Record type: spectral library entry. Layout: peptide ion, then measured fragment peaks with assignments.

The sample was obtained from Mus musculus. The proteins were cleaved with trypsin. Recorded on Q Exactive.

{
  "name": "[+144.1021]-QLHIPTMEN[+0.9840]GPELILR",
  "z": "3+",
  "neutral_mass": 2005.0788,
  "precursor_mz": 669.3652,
  "msms": [[110.071,56,"immonium H"],[120.081,54],[133.043,14],[136.076,32],[145.108,34,"tag ion"],[159.093,11],[161.089,15],[161.097,15],[171.113,19,"PT-CO internal"],[175.119,40,"y1"],[181.097,22,"PT-H2O internal"],[199.108,19,"PT internal"],[221.128,9],[227.102,9,"PE internal"],[230.113,9],[244.092,11],[248.161,18],[258.193,17],[262.159,13,"b3^2+"],[273.168,18,"b1"],[284.123,10,"GPE internal"],[288.202,9,"y2"],[291.214,80],[307.201,9],[318.700,9,"b4^2+"],[332.699,14],[359.241,9],[364.206,13],[371.277,23],[378.203,23],[386.252,27,"b2"],[390.283,10],[402.246,15],[406.218,17],[408.745,19,"b6-H2O^2+"],[420.258,34],[470.347,22],[494.309,12],[495.316,42,"a3"],[514.371,19,"y4"],[519.325,38],[522.304,14],[523.310,94,"b3"],[525.292,21],[553.290,47],[606.362,10],[608.401,10,"a4"],[618.395,14],[633.406,14],[636.395,34,"b4"],[652.360,21],[677.392,11],[702.428,11],[733.423,12],[735.395,28],[740.466,13,"y6"],[753.407,13],[797.488,100,"y7"],[814.452,9],[850.500,9],[912.514,34,"y8"],[1041.556,21,"y9"],[1172.594,15,"y10"],[1273.644,10,"y11"]]
}
Assignment confidence: high